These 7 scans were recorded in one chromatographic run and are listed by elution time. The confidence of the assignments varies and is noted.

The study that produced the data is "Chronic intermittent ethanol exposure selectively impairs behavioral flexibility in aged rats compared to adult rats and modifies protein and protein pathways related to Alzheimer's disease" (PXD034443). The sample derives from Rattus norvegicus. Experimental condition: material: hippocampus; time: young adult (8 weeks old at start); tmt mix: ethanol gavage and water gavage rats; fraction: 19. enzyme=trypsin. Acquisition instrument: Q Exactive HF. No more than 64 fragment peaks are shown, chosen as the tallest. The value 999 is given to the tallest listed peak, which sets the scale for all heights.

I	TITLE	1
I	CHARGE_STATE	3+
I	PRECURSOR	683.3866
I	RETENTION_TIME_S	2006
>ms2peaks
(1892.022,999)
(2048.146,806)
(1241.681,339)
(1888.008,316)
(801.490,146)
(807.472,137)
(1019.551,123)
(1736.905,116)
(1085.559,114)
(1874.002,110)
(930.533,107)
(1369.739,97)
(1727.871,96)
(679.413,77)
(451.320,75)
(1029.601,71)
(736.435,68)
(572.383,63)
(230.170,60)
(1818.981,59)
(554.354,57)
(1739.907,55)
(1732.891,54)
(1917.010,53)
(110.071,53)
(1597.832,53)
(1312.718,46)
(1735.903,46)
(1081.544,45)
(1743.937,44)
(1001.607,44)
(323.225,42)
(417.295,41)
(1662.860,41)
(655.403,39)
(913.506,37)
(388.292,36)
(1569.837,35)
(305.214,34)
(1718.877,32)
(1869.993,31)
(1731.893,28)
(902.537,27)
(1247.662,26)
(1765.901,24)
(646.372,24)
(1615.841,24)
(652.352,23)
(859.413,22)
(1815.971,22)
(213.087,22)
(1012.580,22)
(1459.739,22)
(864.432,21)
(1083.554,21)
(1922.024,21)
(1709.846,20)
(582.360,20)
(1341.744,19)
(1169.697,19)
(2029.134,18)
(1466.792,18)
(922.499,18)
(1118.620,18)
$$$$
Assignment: (+304.21)-KRPDEVPDAGPMK(+304.21)
Confidence: favoured
Also possible: K(+304.21)RPDEVPDAGPMK(+304.21), outside chance
These differ only in where the modification sits.
From protein: Neuroplastin (Nptn, P97546); Protein positions: 363-375
Peak labels for the leading candidate: y1 at 451.320 | y2 at 582.360 | y3 at 679.413 | y4 at 736.435 | y5 at 807.472 | y6 at 922.499 | y7 at 1019.551 | y8 at 1118.620 | y9 at 1247.662 | y11 at 1459.739 | y12 at 1615.841 | b4 at 801.490 | b5 at 930.533 | b6 at 1029.601 | b8 at 1241.681 | b9 at 1312.718 | b10 at 1369.739 | b11 at 1466.792 | b12 at 1597.832 | b2-NH3 at 572.383 | b5-NH3 at 913.506 | b6-NH3 at 1012.580 | a5 at 902.537 | a6 at 1001.607 | a10 at 1341.744 | a12 at 1569.837 | parent at 2048.146 | cleaved tag at 305.214

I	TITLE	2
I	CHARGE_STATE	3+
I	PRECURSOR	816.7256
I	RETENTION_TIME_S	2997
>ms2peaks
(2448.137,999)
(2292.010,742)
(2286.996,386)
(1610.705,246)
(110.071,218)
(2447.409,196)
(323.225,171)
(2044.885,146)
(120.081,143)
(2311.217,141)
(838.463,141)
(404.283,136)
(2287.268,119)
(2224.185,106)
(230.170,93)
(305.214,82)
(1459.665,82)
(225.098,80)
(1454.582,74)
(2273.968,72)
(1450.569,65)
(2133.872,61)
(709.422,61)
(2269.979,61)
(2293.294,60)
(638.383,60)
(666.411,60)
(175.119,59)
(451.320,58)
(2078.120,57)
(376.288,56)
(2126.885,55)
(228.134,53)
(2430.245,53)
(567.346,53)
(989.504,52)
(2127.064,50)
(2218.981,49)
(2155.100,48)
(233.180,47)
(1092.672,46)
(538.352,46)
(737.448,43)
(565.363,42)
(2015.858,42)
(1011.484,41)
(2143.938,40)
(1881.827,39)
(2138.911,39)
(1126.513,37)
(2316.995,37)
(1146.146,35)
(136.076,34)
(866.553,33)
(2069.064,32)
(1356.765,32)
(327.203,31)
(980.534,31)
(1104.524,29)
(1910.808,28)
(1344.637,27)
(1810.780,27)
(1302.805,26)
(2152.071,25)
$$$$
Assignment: (+304.21)-VYAAEPSNADDC(+57.02)YQSK(+304.21) + a sodium ion in place of a proton (+21.982 Da) (site open)
Confidence: probable
From protein: Serine racemase (Srr, Q76EQ0); Protein positions: 206-221
Peak labels: y1 at 451.320 | y2 at 538.352 | y3 at 666.411 | y5 at 989.504 | y6 at 1104.524 | y11 at 1610.705 | y13 at 1810.780 | y14 at 1881.827 | y15 at 2044.885 | b1 at 404.283 | b2 at 567.346 | b3 at 638.383 | b4 at 709.422 | b5 at 838.463 | b10 at 1344.637 | b11 at 1459.665 | b14 at 1910.808 | a1 at 376.288 | immonium Y at 136.076 | cleaved tag at 305.214

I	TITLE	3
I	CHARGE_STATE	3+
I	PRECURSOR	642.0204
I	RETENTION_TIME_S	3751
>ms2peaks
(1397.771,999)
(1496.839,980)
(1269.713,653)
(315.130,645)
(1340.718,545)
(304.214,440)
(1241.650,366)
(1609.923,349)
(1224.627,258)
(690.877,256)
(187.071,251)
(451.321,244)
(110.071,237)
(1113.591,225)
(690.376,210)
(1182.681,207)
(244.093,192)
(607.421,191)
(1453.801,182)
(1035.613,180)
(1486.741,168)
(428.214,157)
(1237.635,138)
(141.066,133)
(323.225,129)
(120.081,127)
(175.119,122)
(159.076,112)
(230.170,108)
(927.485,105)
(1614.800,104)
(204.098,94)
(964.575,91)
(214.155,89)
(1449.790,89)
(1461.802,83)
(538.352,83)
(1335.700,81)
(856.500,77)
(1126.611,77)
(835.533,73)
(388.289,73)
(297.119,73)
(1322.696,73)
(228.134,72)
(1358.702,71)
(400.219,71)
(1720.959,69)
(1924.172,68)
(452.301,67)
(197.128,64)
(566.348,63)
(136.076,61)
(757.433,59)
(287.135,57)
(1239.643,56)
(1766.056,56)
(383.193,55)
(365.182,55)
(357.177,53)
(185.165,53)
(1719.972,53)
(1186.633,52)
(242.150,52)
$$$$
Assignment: ADQLVQSFAELDK(+304.21)R
Confidence: secure
Precursor mass error: +0.4 ppm
Peak labels: y1 at 175.119 | y2 at 607.421 | y2++ at 304.214 | y4 at 835.533 | y5 at 964.575 | y6 at 1035.613 | y7 at 1182.681 | y8 at 1269.713 | y9 at 1397.771 | y10 at 1496.839 | y11 at 1609.923 | b2 at 187.071 | b3 at 315.130 | b4 at 428.214 | y9-NH3++ at 690.877 | y12-H2O at 1719.972 | y12-NH3 at 1720.959 | b3-H2O at 297.119 | a2 at 159.076 | a3 at 287.135 | a4 at 400.219 | internal QL-CO at 214.155 | internal VQ at 228.134 | internal QL at 242.150 | internal DQ at 244.093 | internal DQL at 357.177 | immonium F at 120.081

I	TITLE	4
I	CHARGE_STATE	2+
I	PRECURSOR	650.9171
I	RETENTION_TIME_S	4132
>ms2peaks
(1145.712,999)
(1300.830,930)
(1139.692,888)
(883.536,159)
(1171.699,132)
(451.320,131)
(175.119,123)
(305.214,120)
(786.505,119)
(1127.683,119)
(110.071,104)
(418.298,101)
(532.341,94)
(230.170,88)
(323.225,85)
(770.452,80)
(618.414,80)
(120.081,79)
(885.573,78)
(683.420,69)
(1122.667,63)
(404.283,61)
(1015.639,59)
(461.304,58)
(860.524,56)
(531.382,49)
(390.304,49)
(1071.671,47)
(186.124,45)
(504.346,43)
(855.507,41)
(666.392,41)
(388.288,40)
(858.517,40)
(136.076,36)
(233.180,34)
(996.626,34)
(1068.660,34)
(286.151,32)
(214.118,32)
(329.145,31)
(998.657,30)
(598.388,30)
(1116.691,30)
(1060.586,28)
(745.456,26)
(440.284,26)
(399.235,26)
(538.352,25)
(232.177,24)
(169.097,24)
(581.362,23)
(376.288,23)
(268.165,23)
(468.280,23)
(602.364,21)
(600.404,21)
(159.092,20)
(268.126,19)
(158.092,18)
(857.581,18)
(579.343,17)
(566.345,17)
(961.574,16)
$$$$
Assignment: (+304.21)-ILSPAVLQR
Confidence: secure
Precursor mass error: -0.2 ppm; From protein: Mannose-1-phosphate guanylyltransferase catalytic subunit beta (Gmppb, A6I329); Protein positions: 177-185; Peptide ends: one end was not made by the enzyme
Peak labels: y1 at 175.119 | y6 at 683.420 | y7 at 770.452 | y8 at 883.536 | b1 at 418.298 | b2 at 531.382 | b3 at 618.414 | b5 at 786.505 | b6 at 885.573 | b7 at 998.657 | y1-NH3 at 158.092 | y2-NH3 at 286.151 | y3-NH3 at 399.235 | y6-NH3 at 666.392 | b3-H2O at 600.404 | a1 at 390.304 | a6 at 857.581 | parent at 1300.830 | cleaved tag at 305.214

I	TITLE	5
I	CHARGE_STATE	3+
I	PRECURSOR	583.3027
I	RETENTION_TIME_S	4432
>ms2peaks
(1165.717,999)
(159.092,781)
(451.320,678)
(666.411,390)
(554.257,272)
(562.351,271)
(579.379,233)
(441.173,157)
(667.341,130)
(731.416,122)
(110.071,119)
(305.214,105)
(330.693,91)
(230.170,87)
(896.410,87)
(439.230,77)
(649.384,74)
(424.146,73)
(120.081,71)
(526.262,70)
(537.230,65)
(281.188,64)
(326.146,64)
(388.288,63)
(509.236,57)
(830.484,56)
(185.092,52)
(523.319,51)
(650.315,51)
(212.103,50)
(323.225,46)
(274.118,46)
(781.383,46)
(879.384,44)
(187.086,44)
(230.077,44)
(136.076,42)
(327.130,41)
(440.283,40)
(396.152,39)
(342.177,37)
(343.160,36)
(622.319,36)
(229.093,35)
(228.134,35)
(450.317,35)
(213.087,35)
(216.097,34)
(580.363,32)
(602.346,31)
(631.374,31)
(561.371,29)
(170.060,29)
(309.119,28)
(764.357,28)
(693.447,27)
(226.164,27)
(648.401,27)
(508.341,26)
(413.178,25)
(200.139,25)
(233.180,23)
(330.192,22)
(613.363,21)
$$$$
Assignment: DPNNLLNDWSQK(+304.21)
Confidence: secure
Precursor mass error: +0.1 ppm
Peak labels: y1 at 451.320 | y1++ at 226.164 | y2 at 579.379 | y3 at 666.411 | b2 at 213.087 | b3 at 327.130 | b4 at 441.173 | b5 at 554.257 | b6 at 667.341 | b7 at 781.383 | b8 at 896.410 | y2-H2O at 561.371 | y2-NH3 at 562.351 | y3-H2O at 648.401 | y3-NH3 at 649.384 | b3-H2O at 309.119 | b4-NH3 at 424.146 | b5-NH3 at 537.230 | b6-NH3 at 650.315 | b7-NH3 at 764.357 | b8-NH3 at 879.384 | a2 at 185.092 | a4 at 413.178 | a5 at 526.262 | internal NL-CO at 200.139 | internal PN at 212.103 | internal SQ at 216.097 | internal NL at 228.134 | internal NN at 229.093 | internal ND at 230.077 | internal WS at 274.118 | internal PNN at 326.146 | internal NNL at 342.177 | internal LND at 343.160 | internal PNNL at 439.230 | immonium W at 159.092 | cleaved tag at 305.214

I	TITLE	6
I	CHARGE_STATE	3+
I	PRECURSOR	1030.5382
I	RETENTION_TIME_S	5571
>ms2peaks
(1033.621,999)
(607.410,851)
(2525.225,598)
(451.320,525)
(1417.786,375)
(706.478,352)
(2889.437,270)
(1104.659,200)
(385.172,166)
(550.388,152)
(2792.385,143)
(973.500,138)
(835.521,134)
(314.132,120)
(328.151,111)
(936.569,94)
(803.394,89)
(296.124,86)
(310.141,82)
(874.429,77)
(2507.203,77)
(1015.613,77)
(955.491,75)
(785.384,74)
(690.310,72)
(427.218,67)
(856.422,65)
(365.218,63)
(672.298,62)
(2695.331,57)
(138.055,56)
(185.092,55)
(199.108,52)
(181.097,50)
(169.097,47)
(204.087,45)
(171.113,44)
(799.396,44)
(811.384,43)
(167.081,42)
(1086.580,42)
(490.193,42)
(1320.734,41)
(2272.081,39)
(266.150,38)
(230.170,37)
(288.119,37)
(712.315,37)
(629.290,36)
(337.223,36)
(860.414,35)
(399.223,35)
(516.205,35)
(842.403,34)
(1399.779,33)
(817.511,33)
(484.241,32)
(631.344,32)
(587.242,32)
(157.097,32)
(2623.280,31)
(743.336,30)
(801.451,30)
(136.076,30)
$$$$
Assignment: GDGPYSLIAVINSAQDAPSEAPTEVGVK(+304.21)
Confidence: secure
Precursor mass error: +1.2 ppm; From protein: Contactin-1 (Cntn1, Q63198); Protein positions: 793-820
Peak labels: y1 at 451.320 | y2 at 550.388 | y3 at 607.410 | y4 at 706.478 | y5 at 835.521 | y6 at 936.569 | y7 at 1033.621 | y8 at 1104.659 | y10 at 1320.734 | y11 at 1417.786 | b5 at 490.193 | b7 at 690.310 | b8 at 803.394 | b9 at 874.429 | b10 at 973.500 | b11 at 1086.580 | y5-H2O at 817.511 | y7-H2O at 1015.613 | y11-H2O at 1399.779 | b7-H2O at 672.298 | b8-H2O at 785.384 | b9-H2O at 856.422 | b10-H2O at 955.491 | internal VG at 157.097 | internal PS-H2O at 167.081 | internal AP at 169.097 | internal AV at 171.113 | internal PT-H2O at 181.097 | internal PS at 185.092 | internal PT at 199.108 | internal SEA at 288.119 | internal PSE-H2O at 296.124 | internal PTE-H2O at 310.141 | internal PSE at 314.132 | internal PTE at 328.151 | internal APSE at 385.172 | internal PTEV at 427.218 | internal PTEVG at 484.241 | immonium Y at 136.076

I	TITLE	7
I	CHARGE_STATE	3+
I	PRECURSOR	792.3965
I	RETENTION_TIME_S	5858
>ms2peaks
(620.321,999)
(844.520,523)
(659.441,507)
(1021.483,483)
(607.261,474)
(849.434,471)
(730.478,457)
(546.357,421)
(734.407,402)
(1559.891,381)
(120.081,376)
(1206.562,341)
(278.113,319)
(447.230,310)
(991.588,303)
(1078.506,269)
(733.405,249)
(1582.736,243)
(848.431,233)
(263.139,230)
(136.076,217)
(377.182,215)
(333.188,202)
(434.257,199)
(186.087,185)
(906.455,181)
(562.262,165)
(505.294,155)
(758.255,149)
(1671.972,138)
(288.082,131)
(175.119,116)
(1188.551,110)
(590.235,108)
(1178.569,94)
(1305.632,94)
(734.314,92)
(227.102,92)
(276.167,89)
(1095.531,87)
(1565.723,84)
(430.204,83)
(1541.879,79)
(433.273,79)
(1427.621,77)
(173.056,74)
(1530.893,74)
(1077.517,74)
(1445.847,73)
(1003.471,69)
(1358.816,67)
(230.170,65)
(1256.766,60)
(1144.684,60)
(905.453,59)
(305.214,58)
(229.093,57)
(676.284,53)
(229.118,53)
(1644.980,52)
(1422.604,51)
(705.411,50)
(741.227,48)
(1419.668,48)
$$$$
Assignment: (+304.21)-GALLANFLTQGQVC(+47.98)C(+57.02)NGTR
Confidence: probable
Precursor mass error: -0.7 ppm; From protein: 4-trimethylaminobutyraldehyde dehydrogenase (Aldh9a1, Q9JLJ3); Protein positions: 275-293
Peak labels: y1 at 175.119 | y2 at 276.167 | y3 at 333.188 | y4 at 447.230 | y5 at 607.261 | y6 at 758.255 | b2 at 433.273 | b3 at 546.357 | b4 at 659.441 | b5 at 730.478 | b6 at 844.520 | b7 at 991.588 | y4-NH3 at 430.204 | y5-NH3 at 590.235 | y6-NH3 at 741.227 | immonium F at 120.081 | cleaved tag at 305.214